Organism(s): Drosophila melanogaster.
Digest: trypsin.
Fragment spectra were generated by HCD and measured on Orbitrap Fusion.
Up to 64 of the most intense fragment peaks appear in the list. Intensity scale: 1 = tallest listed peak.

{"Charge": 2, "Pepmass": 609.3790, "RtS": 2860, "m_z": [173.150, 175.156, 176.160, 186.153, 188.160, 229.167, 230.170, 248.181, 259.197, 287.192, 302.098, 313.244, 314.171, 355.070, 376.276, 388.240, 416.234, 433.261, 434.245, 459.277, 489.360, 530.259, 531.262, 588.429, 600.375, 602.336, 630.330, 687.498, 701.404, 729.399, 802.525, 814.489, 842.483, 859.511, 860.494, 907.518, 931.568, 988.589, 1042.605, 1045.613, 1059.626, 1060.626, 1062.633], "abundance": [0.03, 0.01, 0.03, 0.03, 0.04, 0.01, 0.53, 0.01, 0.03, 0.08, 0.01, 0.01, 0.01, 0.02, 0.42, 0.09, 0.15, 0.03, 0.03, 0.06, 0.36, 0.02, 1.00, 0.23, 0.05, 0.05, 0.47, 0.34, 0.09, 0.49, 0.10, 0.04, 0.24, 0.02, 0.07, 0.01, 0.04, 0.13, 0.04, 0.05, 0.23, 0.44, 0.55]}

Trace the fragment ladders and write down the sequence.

For precursor m/z 609.3790 and charge 2+: neutral mass 1216.743 Da.

y ions in order from the C-terminus, measured from water plus a proton (19.018):
y1 376.276: +357.258 = K(+229.16)
y2 489.360: +113.084 = L/I
y3 588.429: +99.069 = V
y4 687.498: +99.069 = V
y5 802.525: +115.027 = D
y6 931.568: +129.043 = E
Step from the last y ion to MH+: 286.18 = G with the terminal +229.16

Reading the b ions from the N-terminus, with a proton (1.007) as the start:
b1 287.192: +286.185 = G with the terminal +229.16
b2 416.234: +129.042 = E
b3 531.262: +115.028 = D
b4 630.330: +99.068 = V
b5 729.399: +99.069 = V
b6 842.483: +113.084 = L/I
Taking water and the last b ion from MH+ leaves 357.26 = K(+229.16)

The peptide matched here is [TMT6plex]-GEDVVLK[TMT6plex]; its mass is calculated as 1216.743 Da. The mass differences alone cannot distinguish L from I.

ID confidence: very high
Ions assigned:
- 531.26: b3
- 230.17: cleaved tag
- 729.40: b5
- 630.33: b4
- 376.28: y1
- 489.36: y2
- 687.50: y4
- 842.48: b6
- 588.43: y3
- 416.23: b2
- 802.53: y5
- 701.40: a5
- 388.24: a2
- 287.19: b1
- 600.38: parent-H2O++
- 602.34: a4
- 814.49: a6
- 931.57: y6
- 259.20: a1
- 314.17: internal DVV